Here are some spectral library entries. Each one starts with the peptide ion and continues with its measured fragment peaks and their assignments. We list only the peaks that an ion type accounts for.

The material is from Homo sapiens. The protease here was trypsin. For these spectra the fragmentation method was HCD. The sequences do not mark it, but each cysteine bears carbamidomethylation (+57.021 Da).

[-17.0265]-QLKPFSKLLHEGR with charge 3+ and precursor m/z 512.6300
110.072	19	immonium H
120.082	26	immonium F
175.120	16	y1
197.130	11	a2
216.136	16	internal-SK
217.135	25	internal-PF-CO
232.142	24	y2
245.130	14	internal-PF
249.626	34	y4 2+
306.168	10	y5 2+
332.163	11	internal-PFS
353.220	4	b3
361.185	26	y3
362.710	9	y6 2+
395.229	4	y10 3+
437.926	5	y11 3+
454.277	6	b8-H2O 2+
470.274	15	y8 2+
498.245	68	y4
506.623	4	p-H2O 3+
543.811	22	y9 2+
573.342	6	internal-PFSKL
583.327	6	y10-H2O 2+
588.352	5	b10 2+
592.337	100	y10 2+
597.342	12	b5
611.331	56	y5
684.381	3	b6
724.414	36	y6
812.467	6	b7
852.504	10	y7
907.544	3	b8-H2O
925.551	11	b8
939.544	24	y8
1086.620	5	y9
Confidence: 0.99

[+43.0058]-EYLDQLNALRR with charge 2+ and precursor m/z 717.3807
136.076	26	immonium Y
145.060	4	a1
158.092	2	y1-NH3
173.056	25	b1
175.119	30	y1
214.154	2	internal-QL-CO
242.150	2	internal-QL
244.093	3	internal-DQ
314.194	2	y2-NH3
336.119	21	b2
357.177	3	internal-LDQ
371.736	3	y6 2+
392.181	4	internal-YLD
427.253	10	y7-NH3 2+
427.278	4	y3-NH3
435.767	79	y7 2+
449.203	4	b3
493.282	6	y8 2+
498.315	5	y4-NH3
515.342	3	y4
541.311	2	y9-NH3 2+
549.821	7	y9 2+
564.230	3	b4
612.357	15	y5-NH3
622.840	2	y10-NH3 2+
629.384	5	y5
631.354	22	y10 2+
708.372	3	p-H2O 2+
708.866	100	p-NH3 2+
725.440	11	y6-NH3
742.470	4	y6
853.500	9	y7-NH3
870.524	4	y7
968.527	27	y8-NH3
985.552	10	y8
1081.611	10	y9-NH3
1098.637	3	y9
1242.614	4	b10-NH3
1244.682	5	y10-NH3
1259.634	5	b10
Confidence: 0.99

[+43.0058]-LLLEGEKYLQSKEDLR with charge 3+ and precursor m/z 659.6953
129.102	100	a1
136.076	10	immonium Y
157.097	67	b1
175.119	14	y1
199.181	36	internal-LL-CO
215.140	5	internal-LE-CO
216.135	4	internal-SK
227.176	21	internal-LL
229.119	4	internal-DL
240.135	7	internal-EK-H2O
242.187	6	a2
243.134	13	internal-LE
258.145	6	internal-EK
270.181	67	b2
288.203	89	y2
300.156	6	internal-LEG
315.168	6	internal-GEK
316.115	5	internal-EGE
383.266	5	b3
403.230	7	y3
429.201	4	internal-LEGE
444.209	4	internal-EGEK
478.230	4	internal-GEKY
532.273	16	y4
569.967	4	y14 3+
570.306	6	y14 3+ iso1
640.356	16	y10 2+
729.389	4	y6-H2O
733.386	36	y12 2+
747.400	29	y6
788.901	14	y13-H2O 2+
789.401	16	y13-NH3 2+
797.908	47	y13 2+
836.441	4	b14-H2O 2+
845.438	14	b14 2+
854.449	40	y14 2+
857.443	6	y7-H2O
875.458	28	y7
910.991	17	y15 2+
911.493	23	y15 2+ iso1
988.542	43	y8
1134.576	4	y9-NH3
1151.604	41	y9
1279.700	10	y10
1465.757	4	y12
Confidence: 0.99